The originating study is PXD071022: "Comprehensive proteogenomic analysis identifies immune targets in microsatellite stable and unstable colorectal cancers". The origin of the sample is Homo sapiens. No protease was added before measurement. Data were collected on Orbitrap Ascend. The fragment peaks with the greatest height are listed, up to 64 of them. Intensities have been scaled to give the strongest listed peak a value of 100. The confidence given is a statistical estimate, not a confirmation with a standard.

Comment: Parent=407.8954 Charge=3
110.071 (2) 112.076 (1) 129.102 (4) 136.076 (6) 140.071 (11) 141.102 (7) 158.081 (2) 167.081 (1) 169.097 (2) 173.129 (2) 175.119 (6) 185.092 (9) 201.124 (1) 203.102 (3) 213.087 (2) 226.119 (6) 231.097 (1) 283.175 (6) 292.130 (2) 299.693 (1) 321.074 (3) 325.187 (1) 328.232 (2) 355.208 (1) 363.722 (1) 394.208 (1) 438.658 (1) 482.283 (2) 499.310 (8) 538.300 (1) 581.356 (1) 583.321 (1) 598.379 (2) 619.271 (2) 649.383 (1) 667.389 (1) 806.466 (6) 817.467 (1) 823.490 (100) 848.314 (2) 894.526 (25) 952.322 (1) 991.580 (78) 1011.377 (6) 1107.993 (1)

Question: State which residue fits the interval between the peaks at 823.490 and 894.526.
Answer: That is a gap of 71.036, so it matches alanine (A) (residue mass 71.037).

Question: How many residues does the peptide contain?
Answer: It contains 11 residues.

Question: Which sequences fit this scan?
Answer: ETPAPQVPARR
Confidence: 99%

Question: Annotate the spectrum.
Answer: 141.102 internal PA-CO, 169.097 internal PA, 175.119 y1, 203.102 a2, 213.087 b2-H2O, 226.119 internal PQ, 231.097 b2, 299.693 y5^2, 325.187 internal PQV, 355.208 y6-NH3^2, 363.722 y6^2, 394.208 internal PAPQ, 482.283 y4-NH3, 499.310 y4, 538.300 y10-NH3^2, 581.356 y5-NH3, 598.379 y5, 649.383 internal PQVPAR, 806.466 y7-NH3, 823.490 y7, 894.526 y8, 991.580 y9

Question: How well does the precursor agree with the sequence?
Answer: With a calculated m/z of 407.8948, the error comes to +1.5 ppm.

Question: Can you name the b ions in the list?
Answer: b2.

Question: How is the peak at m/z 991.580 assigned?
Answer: m/z 991.580 is assigned as y9, that is, the last 9 residues (PAPQVPARR), charge 1+.